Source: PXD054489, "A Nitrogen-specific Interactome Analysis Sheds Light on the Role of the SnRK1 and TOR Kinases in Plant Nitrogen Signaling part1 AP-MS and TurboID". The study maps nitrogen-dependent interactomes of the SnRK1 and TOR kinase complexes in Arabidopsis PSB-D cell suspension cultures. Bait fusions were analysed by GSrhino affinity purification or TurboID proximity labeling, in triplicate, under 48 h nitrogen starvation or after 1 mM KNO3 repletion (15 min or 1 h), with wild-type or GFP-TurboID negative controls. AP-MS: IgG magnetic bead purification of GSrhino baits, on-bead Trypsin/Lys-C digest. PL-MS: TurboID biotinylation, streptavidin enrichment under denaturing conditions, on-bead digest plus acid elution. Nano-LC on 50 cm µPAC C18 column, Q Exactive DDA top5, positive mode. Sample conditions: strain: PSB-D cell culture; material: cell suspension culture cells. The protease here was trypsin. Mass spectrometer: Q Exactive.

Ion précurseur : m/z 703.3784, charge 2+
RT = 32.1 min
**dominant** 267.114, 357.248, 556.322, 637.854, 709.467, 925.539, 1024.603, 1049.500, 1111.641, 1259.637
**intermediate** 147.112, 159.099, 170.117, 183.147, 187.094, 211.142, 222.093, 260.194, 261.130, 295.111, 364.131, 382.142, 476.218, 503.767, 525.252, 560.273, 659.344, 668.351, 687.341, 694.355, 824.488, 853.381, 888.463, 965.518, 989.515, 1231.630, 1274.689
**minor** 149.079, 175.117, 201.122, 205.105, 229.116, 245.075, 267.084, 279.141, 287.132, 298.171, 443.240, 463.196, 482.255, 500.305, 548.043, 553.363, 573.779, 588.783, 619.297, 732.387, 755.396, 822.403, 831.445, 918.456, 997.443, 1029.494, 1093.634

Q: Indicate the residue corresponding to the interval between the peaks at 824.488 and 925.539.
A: Between the peaks lies a gap of 101.051, matching threonine (T), for which the residue mass is 101.048.

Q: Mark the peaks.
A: 147.112 y1; 260.194 y2; 357.248 y3; 553.363 y5; 709.467 y6; 824.488 y7; 925.539 y8; 1024.603 y9; 1111.641 y10; 556.322 y10++; 1274.689 y11; 637.854 y11++; 295.111 b2; 382.142 b3; 853.381 b7; 1049.500 b9; 525.252 b9++; 573.779 b10++; 1259.637 b11; 1093.634 y10-H2O; 364.131 b3-H2O; 463.196 b4-H2O; 267.114 a2; 183.147 internal PI-CO; 201.122 internal VT; 211.142 internal PI

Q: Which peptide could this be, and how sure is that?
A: MYSVTDRPVPIK
Chance of being right: 0.99

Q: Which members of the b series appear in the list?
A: b2, b3, b7, b9, b10 and b11.